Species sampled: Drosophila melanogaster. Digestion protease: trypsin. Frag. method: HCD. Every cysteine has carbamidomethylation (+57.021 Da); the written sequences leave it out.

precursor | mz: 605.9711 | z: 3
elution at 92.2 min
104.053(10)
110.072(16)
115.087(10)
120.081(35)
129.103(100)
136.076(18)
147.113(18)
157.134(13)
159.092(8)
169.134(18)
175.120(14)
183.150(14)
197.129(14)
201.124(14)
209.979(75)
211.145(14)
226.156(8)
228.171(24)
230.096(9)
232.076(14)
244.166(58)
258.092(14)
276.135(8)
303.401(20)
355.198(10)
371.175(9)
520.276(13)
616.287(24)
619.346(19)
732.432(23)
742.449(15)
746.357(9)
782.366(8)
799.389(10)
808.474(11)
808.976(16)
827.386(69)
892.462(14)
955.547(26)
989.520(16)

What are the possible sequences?
ACIRDPNPCIVFEPK
Assignment confidence: very strong
Other candidates: none

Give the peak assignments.
y1+ (147.113); y2+ (244.166); y4+ (520.276); y5+ (619.346); y6+ (732.432); y7+ (892.462); y8+ (989.520); b2+ (232.076); b5+ (616.287); b7+ (827.386); y1-H2O+ (129.103); y2-H2O+ (226.156); y3-H2O+ (355.198); a7+ (799.389); int(PCI) (371.175); int(PCIVFE) (746.357); immonium F (120.081)

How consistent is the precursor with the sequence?
Theory gives m/z 605.9675; the error is then +5.9 ppm.